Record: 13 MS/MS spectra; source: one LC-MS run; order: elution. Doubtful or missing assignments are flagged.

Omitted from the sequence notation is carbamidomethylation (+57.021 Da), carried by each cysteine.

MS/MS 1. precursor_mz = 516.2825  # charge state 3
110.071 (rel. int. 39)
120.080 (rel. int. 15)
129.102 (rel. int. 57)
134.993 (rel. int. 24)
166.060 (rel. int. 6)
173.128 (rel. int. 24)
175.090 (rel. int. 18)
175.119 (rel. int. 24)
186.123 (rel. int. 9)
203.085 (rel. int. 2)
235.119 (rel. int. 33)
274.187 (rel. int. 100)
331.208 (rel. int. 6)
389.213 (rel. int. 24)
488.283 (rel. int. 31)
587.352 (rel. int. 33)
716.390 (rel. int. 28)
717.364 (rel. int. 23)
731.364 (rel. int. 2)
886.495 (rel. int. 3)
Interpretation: MASKELGIEVVDVR isolated at M+1
ID confidence: 95%
Protein's organism: Pseudomonas putida; Residues the ladder does not order: M1-A2, S3-L6
Ions assigned:
175.119,y1
274.187,y2
389.213,y3
488.283,y4
587.352,y5
716.390,y6
886.495,y8
203.085,b2
717.364,b7
175.090,a2

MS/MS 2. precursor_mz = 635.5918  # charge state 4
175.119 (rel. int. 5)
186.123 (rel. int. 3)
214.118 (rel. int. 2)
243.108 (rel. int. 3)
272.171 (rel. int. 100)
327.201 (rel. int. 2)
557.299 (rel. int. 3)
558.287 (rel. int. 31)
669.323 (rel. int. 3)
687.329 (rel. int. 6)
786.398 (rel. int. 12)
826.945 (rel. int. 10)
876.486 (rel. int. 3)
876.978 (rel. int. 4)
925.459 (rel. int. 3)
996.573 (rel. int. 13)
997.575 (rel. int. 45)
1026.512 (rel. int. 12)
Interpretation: KPKPQASLWKPEDFVVEPQEGK isolated at M+2
ID confidence: 60%
Ions assigned:
558.287,y5
687.329,y6
786.398,y7
826.945,b14^2
876.486,b15^2
186.123,y2-H2O
669.323,y6-H2O

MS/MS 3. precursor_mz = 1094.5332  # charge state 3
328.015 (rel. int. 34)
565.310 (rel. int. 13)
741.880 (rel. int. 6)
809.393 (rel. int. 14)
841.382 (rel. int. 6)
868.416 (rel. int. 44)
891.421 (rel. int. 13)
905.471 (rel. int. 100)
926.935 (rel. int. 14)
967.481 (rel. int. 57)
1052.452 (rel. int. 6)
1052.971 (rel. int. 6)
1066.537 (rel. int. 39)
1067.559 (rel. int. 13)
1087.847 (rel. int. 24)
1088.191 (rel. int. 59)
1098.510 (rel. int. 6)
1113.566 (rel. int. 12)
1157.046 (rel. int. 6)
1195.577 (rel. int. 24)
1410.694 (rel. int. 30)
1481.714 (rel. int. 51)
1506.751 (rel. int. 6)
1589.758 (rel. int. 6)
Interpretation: QTAM[+15.9949]HSELHKQIDYVASQEVVSTDFVGSR isolated at M+3
ID confidence: 60%
Runners-up: QTAMHSELHKQIDYVSSQEVVSTDFVGSR isolated at M+3 - 25%
The evidence is split between these peptides.
Ions assigned under the best match:
565.310,y5
868.416,y8
967.481,y9
1066.537,y10
1195.577,y11
1410.694,y13
1481.714,y14
841.382,b14-NH3^2
1098.510,b19-NH3^2
1087.847,precursor-NH3^3
1088.191,precursor-NH3^3+i

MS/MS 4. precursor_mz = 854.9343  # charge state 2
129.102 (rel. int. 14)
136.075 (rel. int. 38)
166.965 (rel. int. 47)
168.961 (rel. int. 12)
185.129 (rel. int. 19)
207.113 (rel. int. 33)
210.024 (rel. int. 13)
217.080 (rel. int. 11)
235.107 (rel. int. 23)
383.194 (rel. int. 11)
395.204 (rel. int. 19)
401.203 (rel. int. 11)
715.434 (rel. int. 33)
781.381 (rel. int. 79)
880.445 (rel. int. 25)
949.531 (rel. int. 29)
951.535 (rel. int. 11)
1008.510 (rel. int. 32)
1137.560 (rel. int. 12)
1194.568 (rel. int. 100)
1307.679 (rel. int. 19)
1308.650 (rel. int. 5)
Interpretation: LASELGEQVGETVGYR isolated at M+1
ID confidence: 99%
Protein's organism: Pseudomonas putida; Residues the ladder does not order: L1-A2, S3-E4, G10-V13, G14-R16
Ions assigned:
395.204,y3
781.381,y7
880.445,y8
1008.510,y9
1137.560,y10
1194.568,y11
1307.679,y12
185.129,b2
401.203,b4
383.194,b4-H2O
217.080,int(SE)
136.075,immonium Y

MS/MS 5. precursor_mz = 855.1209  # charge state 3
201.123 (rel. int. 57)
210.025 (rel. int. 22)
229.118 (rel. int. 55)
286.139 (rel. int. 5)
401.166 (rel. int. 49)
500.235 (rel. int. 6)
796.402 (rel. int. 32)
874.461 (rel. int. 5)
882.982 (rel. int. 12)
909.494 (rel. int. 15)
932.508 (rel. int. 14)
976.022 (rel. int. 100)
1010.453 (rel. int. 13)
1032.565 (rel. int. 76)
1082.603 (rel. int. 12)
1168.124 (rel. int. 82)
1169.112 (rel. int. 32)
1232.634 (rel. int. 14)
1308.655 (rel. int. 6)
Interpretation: VEGDVISVQSLKDANVIN[+0.9840]QHIQR
ID confidence: 50%
Runners-up: VEGDVISVQSLKDANVINQHIQ[+0.9840]R - 25%; VEGDVISVQSLKDANVINQ[+0.9840]HIQR - 20%
Localization is not certain.
Protein's organism: Pseudomonas putida
Ions assigned under the best match:
796.402,y6
909.494,y7
1308.655,y11
882.982,y15^2
932.508,y16^2
976.022,y17^2
1032.565,y18^2
1168.124,y21^2
1232.634,y22^2
229.118,b2
286.139,b3
401.166,b4
500.235,b5
874.461,y15-NH3^2
201.123,a2

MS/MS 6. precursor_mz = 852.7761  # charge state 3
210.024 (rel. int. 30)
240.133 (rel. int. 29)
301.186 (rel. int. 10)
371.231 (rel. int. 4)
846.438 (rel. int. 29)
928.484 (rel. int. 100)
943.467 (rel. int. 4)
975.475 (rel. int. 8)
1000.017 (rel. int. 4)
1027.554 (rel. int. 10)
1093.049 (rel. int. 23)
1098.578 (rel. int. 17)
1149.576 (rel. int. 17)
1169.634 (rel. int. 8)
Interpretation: EKLGELFAEAVQHKGDASQAALDK isolated at M+1
ID confidence: 60%
Ions assigned:
975.475,y10
943.467,y18^2
1000.017,y19^2
1093.049,y21^2
1149.576,y22^2
371.231,b3
240.133,b2-H2O
1169.634,b11-H2O
846.438,precursor-H2O^3

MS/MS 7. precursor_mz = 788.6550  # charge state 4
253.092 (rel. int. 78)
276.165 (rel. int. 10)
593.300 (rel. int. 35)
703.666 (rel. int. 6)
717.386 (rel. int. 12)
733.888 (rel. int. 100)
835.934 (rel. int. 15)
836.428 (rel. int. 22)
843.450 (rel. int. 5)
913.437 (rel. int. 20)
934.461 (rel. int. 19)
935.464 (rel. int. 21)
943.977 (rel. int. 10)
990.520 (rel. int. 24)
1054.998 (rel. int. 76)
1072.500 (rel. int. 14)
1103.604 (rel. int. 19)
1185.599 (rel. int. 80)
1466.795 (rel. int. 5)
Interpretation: KKVDETAAFLCSQGFPALPYHAGLAAETR isolated at M+3
ID confidence: 90%
Protein's organism: Pseudomonas putida; Residues the ladder does not order: K1-A8, C11-Q13, G14-F15, P16-L18, P19-A22, G23-E27, T28-R29
Ions assigned:
276.165,y2
717.386,y7
1185.599,y11
593.300,y11^2
733.888,y14^2
835.934,y16^2
843.450,b8
990.520,b9
1103.604,b10

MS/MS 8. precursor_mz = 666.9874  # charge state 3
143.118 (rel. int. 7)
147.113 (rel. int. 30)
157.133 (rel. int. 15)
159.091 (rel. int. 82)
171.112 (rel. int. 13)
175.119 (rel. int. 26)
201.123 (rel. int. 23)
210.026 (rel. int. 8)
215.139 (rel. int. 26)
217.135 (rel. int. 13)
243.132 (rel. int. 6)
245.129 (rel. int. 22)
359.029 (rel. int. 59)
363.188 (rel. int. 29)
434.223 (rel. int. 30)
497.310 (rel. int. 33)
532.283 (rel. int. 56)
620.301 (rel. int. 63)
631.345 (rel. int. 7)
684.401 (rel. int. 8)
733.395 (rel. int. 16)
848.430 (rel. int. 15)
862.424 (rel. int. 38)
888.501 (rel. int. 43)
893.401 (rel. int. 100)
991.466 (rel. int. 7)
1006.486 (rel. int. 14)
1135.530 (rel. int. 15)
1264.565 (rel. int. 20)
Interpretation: LEREYSDLEEIWASEK isolated at M+2
ID confidence: 99%
Protein's organism: Pseudomonas putida; Residues the ladder does not order: L1-E2, R3-D7, S14-E15
Ions assigned:
147.113,y1
363.188,y3
434.223,y4
620.301,y5
733.395,y6
862.424,y7
991.466,y8
243.132,b2
893.401,b7
1006.486,b8
1135.530,b9
1264.565,b10
215.139,a2
159.091,immonium W

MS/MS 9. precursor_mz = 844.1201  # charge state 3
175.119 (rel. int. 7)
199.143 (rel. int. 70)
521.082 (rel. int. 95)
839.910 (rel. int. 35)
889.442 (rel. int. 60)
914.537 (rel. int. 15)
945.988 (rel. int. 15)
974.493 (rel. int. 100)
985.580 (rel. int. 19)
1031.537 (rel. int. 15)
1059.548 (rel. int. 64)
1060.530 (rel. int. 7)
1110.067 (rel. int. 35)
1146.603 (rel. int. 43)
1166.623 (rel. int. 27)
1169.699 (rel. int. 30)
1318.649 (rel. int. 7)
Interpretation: VVITGLGIVSCLGN[+0.9840]DKATVTENLR
ID confidence: 70%
Runners-up: VVITGLGIVSCLGNDKATVTEN[+0.9840]LR - 15%
Localization is not certain.
Protein's organism: Pseudomonas putida
Ions assigned under the best match:
175.119,y1
1146.603,y10
1318.649,y12
839.910,y15^2
889.442,y16^2
945.988,y17^2
974.493,y18^2
1059.548,y20^2
1110.067,y21^2
1166.623,y22^2
199.143,b2

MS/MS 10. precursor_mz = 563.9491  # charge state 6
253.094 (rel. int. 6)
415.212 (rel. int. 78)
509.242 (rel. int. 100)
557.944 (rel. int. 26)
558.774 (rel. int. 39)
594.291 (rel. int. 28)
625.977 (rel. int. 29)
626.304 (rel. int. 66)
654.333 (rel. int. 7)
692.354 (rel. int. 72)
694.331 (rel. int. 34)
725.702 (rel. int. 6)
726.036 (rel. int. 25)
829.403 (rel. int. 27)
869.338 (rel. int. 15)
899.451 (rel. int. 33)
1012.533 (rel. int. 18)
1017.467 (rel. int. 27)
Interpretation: GFLDHGDEAMKPLVLHDIAEAVGMHESTISR isolated at M+3
ID confidence: 90%
Protein's organism: Pseudomonas putida; Residues the ladder does not order: G1-K11, P12-D17, A19-E20, G23-M24, E26-R31
Ions assigned:
692.354,y6
829.403,y7
415.212,y7^2
1017.467,y9
509.242,y9^2
558.774,y10^2
594.291,y11^2
694.331,y13^2
725.702,y20^3
625.977,b17^3
253.094,int(DH)
726.036,y20^3+i

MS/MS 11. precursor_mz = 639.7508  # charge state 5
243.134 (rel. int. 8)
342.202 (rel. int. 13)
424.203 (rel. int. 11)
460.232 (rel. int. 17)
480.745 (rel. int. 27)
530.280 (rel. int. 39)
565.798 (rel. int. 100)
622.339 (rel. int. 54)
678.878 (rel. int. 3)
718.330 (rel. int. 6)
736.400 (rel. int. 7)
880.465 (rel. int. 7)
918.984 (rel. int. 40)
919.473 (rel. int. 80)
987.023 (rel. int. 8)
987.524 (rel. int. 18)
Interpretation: VLELVWQSHKPLGAYDILAVLSEQDGRR isolated at M+2
ID confidence: 90%
Protein's organism: Pseudomonas putida; Residues the ladder does not order: V1-E3, L4-V5, W6-K10, P11-Y15, S22-R28
Ions assigned:
424.203,y7^2
480.745,y8^2
530.280,y9^2
565.798,y10^2
622.339,y11^2
678.878,y12^2
736.400,y13^2
987.023,y18^2
880.465,y23^3
342.202,b3
918.984,b16^2
243.134,y4-H2O^2
987.524,y18^2+i

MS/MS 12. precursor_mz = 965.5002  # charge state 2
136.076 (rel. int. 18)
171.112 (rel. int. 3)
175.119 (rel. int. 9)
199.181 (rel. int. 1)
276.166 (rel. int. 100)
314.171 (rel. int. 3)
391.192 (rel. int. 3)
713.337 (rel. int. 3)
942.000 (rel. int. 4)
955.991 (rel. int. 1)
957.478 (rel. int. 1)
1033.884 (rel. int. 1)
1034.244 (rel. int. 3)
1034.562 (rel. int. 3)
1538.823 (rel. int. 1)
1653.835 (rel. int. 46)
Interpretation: ALELAAEVEEVLRDDTR isolated at M+1
ID confidence: 90%
Protein's organism: Pseudomonas putida; Residues the ladder does not order: A1-E3, L4-D14
Ions assigned:
175.119,y1
276.166,y2
391.192,y3
314.171,b3
1538.823,b14
1653.835,b15
955.991,precursor-H2O^2

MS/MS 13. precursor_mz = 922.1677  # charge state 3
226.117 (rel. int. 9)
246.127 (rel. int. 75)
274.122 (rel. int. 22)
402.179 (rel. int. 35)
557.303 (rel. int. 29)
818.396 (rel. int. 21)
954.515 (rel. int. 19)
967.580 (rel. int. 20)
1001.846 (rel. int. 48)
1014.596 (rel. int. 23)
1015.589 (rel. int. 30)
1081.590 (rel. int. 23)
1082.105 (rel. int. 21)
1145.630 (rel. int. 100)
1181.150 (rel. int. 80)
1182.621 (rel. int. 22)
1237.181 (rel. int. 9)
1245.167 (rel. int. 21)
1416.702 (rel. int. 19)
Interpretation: CLQAGANDYLAKPIDLDRLFSLIR isolated at M+2
ID confidence: 60%
Ions assigned:
1081.590,y18^2
1145.630,y20^2
1181.150,y21^2
1245.167,y22^2
274.122,b2
402.179,b3
1015.589,y17-H2O^2
246.127,a2

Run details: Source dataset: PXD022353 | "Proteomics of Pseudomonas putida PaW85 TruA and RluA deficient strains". The sample is from Pseudomonas putida KT2440. The sample: strain: PaW85 (KT2440 isogenic); material: whole cells; genotype: wild type; medium: M9 glucose + casamino acids; time: mid-log phase. The protease here was trypsin. Run on LTQ Orbitrap XL.